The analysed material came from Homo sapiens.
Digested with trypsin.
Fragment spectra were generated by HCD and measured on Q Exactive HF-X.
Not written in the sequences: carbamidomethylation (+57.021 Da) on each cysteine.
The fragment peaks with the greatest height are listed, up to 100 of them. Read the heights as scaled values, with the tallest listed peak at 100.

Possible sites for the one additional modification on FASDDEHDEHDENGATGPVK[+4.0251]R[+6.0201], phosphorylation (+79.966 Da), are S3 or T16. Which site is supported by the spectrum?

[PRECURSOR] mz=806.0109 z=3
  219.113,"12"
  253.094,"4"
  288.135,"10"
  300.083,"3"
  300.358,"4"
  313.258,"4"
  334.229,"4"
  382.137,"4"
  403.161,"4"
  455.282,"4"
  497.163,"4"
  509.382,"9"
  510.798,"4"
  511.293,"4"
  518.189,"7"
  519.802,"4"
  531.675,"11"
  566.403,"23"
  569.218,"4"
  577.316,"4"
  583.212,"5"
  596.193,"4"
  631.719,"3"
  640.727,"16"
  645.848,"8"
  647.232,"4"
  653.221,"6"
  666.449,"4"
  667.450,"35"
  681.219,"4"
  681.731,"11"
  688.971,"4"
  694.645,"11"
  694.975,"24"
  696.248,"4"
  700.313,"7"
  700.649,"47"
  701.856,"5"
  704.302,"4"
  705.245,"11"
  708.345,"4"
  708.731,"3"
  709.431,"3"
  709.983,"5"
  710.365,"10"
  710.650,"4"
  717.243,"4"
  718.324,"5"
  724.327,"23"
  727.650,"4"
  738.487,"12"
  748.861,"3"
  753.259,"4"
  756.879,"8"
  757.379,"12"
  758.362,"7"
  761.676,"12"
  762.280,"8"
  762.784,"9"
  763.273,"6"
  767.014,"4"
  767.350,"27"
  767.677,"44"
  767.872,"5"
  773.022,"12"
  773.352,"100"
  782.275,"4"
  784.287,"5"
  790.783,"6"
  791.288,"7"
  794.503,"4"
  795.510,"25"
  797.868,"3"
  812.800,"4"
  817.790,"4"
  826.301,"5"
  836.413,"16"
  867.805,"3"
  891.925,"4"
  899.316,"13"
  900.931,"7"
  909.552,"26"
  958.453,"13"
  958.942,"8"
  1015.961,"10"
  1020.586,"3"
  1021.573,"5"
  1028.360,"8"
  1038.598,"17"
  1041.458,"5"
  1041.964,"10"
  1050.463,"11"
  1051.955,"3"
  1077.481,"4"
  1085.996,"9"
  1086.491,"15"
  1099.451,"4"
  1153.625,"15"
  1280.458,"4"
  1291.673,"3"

There is a fit between y6 at 667.450, y8 at 795.510 and y9 at 909.552 and S3, and none between y6 at 667.450, y8 at 795.510 and y9 at 909.552 and T16. Modified at S3: FAS[+79.9663]DDEHDEHDENGATGPVK[+4.0251]R[+6.0201].

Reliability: confident, 99%
Labelled peaks:
773.352,prec-H3PO4³⁺
667.450,y6
909.552,y9
795.510,y8
566.403,y5
1038.598,y10
640.727,b11-H3PO4²⁺
836.413,y15²⁺
1086.491,y20-H3PO4²⁺+i
1153.625,y11
899.316,b8-H3PO4
958.453,y17²⁺
738.487,y7
219.113,b2
1050.463,y19-H3PO4²⁺
705.245,b12-H3PO4²⁺
1015.961,y18²⁺
710.365,y13²⁺
288.135,b3-H3PO4
509.382,y4
1085.996,y20-H3PO4²⁺
762.784,b13-H3PO4²⁺+i
645.848,y12²⁺
1028.360,b9-H3PO4
762.280,b13-H3PO4²⁺
518.189,b5-H3PO4
791.288,b14-H3PO4²⁺+i
900.931,y16²⁺
790.783,b14-H3PO4²⁺
826.301,b15-H3PO4²⁺
1021.573,y10-NH3
701.856,y13-NH3²⁺
583.212,b10-H3PO4²⁺
767.872,y14²⁺
784.287,b7-H3PO4
455.282,y9²⁺
334.229,y6²⁺
519.802,y10²⁺
1280.458,b11-H3PO4
511.293,y10-NH3²⁺
382.137,internal DEH
577.316,y11²⁺
510.798,y10-H2O²⁺
403.161,b4-H3PO4
313.258,y2
1099.451,y19²⁺
253.094,internal HD
891.925,y16-H2O²⁺
647.232,b6-H3PO4
497.163,internal DDEH
1020.586,y10-H2O